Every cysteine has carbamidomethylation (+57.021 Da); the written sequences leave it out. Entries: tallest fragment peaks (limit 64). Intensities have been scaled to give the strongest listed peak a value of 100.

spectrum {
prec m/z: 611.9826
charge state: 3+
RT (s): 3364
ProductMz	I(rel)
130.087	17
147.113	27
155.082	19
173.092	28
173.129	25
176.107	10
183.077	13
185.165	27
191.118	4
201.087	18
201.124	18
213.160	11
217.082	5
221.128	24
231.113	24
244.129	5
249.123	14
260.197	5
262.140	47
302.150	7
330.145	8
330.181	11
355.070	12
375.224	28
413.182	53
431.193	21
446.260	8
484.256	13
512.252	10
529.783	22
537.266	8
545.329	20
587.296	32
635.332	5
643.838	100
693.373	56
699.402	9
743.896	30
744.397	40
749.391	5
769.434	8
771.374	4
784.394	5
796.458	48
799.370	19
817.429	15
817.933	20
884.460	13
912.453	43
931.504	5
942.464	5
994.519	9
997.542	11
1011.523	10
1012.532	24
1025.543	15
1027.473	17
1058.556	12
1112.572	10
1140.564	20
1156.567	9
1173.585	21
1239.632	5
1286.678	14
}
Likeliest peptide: EAFTVIDQNRDGIIDK
Confidence in the match: 99%
Modified residues: none
Molecular formula: C79H128N22O28
Calculated monoisotopic mass: 1832.9268 Da
Precursor mass error: -0.5 ppm
Intensity explained: 59%
Bond coverage: 10 of 15
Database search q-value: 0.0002
Observed mass: 1832.926 Da
Stretches of unproven order: E1-A2, Q8-D11, G12-I13
Interpreted peaks:
643.84	y11++
693.37	y12++
262.14	y2+
744.40	y13++ isotope
587.30	y10++
743.90	y13++
173.09	a2+
375.22	y3+
147.11	y1+
173.13	internal TV-CO
231.11	internal FT-H2O
221.13	internal FT-CO
529.78	y9++
431.19	b4-H2O+
1173.59	y10+
817.93	y14++ isotope
545.33	y5+
201.12	internal TV
201.09	b2+
130.09	y1-NH3+
817.43	y14++
249.12	internal FT
1286.68	y11+
183.08	b2-H2O+
1058.56	y9+
1156.57	b10-H2O+
330.15	b3-H2O+
244.13	y2-H2O+
635.33	y11-NH3++
Likely co-fragmented peptide: VLDTPGPVADLK (2+), giving b2+ 213.16, y2+ 260.20, y4+ 446.26, y7+ 699.40, y8+ 796.46, y10+ 1012.53

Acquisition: Source organism: Mus musculus. Experimental condition: material: soleus muscle fiber sarcoplasm, laser-microdissected; extract: tryptic digest. Proteolysis was carried out with trypsin. The instrument was Q Exactive.